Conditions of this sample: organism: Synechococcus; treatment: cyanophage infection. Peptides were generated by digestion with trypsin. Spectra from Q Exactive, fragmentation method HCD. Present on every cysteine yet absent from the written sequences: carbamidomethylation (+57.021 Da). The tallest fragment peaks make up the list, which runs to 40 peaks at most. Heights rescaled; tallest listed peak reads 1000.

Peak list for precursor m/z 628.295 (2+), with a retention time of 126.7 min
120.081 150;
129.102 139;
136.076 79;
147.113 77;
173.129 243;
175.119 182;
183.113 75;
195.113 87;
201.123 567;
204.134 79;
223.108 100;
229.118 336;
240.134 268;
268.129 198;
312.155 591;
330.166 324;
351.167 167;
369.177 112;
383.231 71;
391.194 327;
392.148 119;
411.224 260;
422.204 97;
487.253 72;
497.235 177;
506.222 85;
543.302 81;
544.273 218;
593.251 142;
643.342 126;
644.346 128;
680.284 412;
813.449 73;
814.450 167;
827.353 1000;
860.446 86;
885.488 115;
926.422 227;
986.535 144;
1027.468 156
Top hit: DLTVFSSN[+0.9840]SER - 99%
Mods: deamidation on N8 | Formula: C52H82N14O22 | Intensity explained: 59% | Bonds covered: 8 of 10 | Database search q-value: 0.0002 | Neutral mass: 1254.575 Da | Residues whose order the peaks leave open: D1-L2, S9-E10
Fragment ions: 827.35 (y7+) | 312.16 (b3-H2O+) | 201.12 (a2+) | 680.28 (y6+) | 229.12 (b2+) | 391.19 (y3+) | 330.17 (b3+) | 411.22 (b4-H2O+) | 926.42 (y8+) | 175.12 (y1+) | 1027.47 (y9+) | 120.08 (immonium F) | 593.25 (y5+) | 506.22 (y4+)